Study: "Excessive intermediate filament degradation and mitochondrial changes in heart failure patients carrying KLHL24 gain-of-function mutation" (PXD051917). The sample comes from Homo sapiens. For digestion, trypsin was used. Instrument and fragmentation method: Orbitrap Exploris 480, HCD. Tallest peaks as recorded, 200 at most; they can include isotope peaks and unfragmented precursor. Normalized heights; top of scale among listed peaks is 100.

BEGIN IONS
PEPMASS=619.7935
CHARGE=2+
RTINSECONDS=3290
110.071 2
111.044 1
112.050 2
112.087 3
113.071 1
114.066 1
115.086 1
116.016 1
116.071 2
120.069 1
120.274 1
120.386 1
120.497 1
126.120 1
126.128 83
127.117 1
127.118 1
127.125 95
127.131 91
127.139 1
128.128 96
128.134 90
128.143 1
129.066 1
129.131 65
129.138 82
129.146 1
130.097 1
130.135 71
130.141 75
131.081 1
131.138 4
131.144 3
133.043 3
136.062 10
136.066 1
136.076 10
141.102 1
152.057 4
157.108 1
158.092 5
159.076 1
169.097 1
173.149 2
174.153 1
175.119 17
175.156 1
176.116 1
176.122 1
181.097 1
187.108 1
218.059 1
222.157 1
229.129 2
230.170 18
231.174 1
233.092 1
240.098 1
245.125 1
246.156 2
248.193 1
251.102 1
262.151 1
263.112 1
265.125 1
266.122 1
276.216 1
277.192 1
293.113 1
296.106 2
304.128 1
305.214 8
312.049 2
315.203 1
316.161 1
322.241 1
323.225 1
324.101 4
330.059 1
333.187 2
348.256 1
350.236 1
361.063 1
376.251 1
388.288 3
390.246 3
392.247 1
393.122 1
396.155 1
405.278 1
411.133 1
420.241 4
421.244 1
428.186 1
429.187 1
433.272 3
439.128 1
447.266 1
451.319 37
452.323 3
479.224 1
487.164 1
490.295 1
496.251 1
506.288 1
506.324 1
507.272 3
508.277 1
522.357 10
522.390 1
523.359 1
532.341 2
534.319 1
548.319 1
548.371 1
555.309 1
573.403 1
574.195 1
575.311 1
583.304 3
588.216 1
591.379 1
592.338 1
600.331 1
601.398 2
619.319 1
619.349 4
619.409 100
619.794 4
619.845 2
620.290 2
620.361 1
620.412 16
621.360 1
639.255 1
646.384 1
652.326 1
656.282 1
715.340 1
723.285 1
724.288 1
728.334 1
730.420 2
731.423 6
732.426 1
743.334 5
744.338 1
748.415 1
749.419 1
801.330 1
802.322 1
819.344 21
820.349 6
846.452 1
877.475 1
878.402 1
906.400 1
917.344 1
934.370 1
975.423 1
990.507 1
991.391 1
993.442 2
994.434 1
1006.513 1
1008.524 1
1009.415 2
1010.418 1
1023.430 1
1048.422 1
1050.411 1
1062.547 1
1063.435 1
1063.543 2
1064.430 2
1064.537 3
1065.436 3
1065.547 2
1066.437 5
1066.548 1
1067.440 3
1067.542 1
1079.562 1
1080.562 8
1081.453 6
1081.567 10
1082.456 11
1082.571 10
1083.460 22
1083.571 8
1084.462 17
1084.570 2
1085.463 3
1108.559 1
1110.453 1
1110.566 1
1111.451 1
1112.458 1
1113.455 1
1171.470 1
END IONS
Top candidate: [TMTpro]-DYC[Carbamidomethyl]YSAR
P(correct): 99%
Mods: a TMTpro tag on the N-terminus and carbamidomethylation on C3
Calculated monoisotopic mass: 1237.5722 Da
Precursor error: +0.2 ppm
Matched intensity: 66%
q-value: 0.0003
Source protein: Mechanosensitive cation channel TMEM63B (TMEM63B, Q5T3F8)
Location: 21-27
Protein's organism: Homo sapiens
Precursor neutral mass: 1237.572 Da
Order taken from the database: none
Peaks accounted for:
y1 175.12
y2 246.16
y3 333.19
y4 496.25
y5 656.28
y6 819.34
b1 420.24
b2 583.30
b3 743.33
b4 906.40
y1-18 157.11
y1-17 158.09
y2-17 229.13
y3-17 316.16
y4-17 479.22
y5-17 639.26
y6-18 801.33
y6-17 802.32
b5-18 975.42
a1 392.25
a2 555.31
a3 715.34
a4 878.40
p^2 619.79
internal-C[Carbamidomethyl]YS-18 393.12
internal-C[Carbamidomethyl]YS 411.13
internal-YC[Carbamidomethyl]Y 487.16
internal-YC[Carbamidomethyl]YS 574.20
immonium R-17 112.09
immonium C(cam) 133.04
immonium Y 136.08
whole tag 305.21
tag reporter 126.12
tag reporter 126.13
tag reporter 127.12
tag reporter 127.13
tag reporter 127.13
tag reporter 127.14
tag reporter 128.13
tag reporter 128.13
tag reporter 128.14
tag reporter 129.13
tag reporter 129.14
tag reporter 130.14
tag reporter 130.14
tag reporter 131.14
tag reporter 131.14
y1 13C 176.12
b1 13C 421.24
p^2 13C 620.29
b3 13C 744.34
y6 13C 820.35